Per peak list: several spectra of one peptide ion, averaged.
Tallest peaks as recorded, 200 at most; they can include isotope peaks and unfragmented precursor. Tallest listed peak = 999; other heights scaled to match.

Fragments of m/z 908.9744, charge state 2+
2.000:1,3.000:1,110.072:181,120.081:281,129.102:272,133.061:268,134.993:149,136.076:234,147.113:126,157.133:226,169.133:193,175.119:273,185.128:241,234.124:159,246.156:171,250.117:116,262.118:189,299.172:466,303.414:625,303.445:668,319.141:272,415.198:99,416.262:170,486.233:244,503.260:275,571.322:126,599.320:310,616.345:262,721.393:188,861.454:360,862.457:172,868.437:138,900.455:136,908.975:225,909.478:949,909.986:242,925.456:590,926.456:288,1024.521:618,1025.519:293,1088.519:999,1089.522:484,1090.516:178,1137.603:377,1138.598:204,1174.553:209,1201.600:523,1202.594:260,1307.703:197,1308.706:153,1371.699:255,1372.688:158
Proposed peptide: AINFGLIYGM[+15.9949]SAFGLAR
Estimated probability: 0.99
Lower-ranked matches: none
PTMs: oxidation on M10
Matched intensity: 71%
Bonds covered: 12 of 16
Source protein: DNA polymerase I (polA, P00582)
Residues whose order the peaks leave open: A1-I2, S11-F13, G14-L15
Ions assigned: 120.081 -> imm F, 136.076 -> imm Y, 157.133 -> a2, 175.119 -> y1, 185.128 -> b2, 234.124 -> NF-CO internal, 246.156 -> y2, 262.118 -> NF internal, 299.172 -> b3, 319.141 -> NFG internal, 416.262 -> y4, 486.233 -> b5-NH3, 503.260 -> b5, 599.320 -> b6-NH3, 616.345 -> b6, 721.393 -> y7, 861.454 -> y9-CH4SO, 862.457 -> y9-CH4SO iso1, 868.437 -> y8, 900.455 -> precursor-NH3++, 908.975 -> precursor++, 925.456 -> y9, 926.456 -> y9 iso1, 1024.521 -> y10-CH4SO, 1025.519 -> y10-CH4SO iso1, 1088.519 -> y10, 1089.522 -> y10 iso1, 1090.516 -> y10 iso2, 1137.603 -> y11-CH4SO, 1138.598 -> y11-CH4SO iso1, 1201.600 -> y11, 1202.594 -> y11 iso1, 1307.703 -> y13-CH4SO, 1308.706 -> y13-CH4SO iso1, 1371.699 -> y13, 1372.688 -> y13 iso1

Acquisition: Source organism: Escherichia coli. Fragmentation | HCD.